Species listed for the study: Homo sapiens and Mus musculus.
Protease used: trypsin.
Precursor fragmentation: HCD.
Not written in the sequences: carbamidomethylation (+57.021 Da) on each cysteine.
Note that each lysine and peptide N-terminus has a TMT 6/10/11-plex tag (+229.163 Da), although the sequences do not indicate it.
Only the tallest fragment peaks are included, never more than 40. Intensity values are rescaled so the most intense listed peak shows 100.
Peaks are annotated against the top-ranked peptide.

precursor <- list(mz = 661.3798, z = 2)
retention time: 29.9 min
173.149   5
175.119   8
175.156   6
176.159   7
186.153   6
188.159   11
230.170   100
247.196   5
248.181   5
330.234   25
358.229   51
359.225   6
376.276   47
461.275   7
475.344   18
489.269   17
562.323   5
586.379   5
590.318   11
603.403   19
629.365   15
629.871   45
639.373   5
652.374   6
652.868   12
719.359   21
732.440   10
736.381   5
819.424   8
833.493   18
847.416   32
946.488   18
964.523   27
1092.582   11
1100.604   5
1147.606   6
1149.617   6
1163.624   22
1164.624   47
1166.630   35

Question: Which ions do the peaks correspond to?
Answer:
376.276 → y1 +K
475.344 → y2 +V
603.403 → y3 +Q
732.440 → y4 +E
833.493 → y5 +T
358.229 → b1 +Q
489.269 → b2 +M
590.318 → b3 +T
719.359 → b4 +E
847.416 → b5 +Q
946.488 → b6 +V
586.379 → y3-17
330.234 → a1
461.275 → a2
562.323 → a3
819.424 → a5
652.374 → prec-18^2
652.868 → prec-17^2
230.170 → cleaved tag

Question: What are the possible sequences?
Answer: QMTEQVK
Assignment confidence: almost certain
Alternative assignments: nothing close

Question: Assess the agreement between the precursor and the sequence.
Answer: Taking 661.3811 as the calculated m/z, the error equals -2.0 ppm.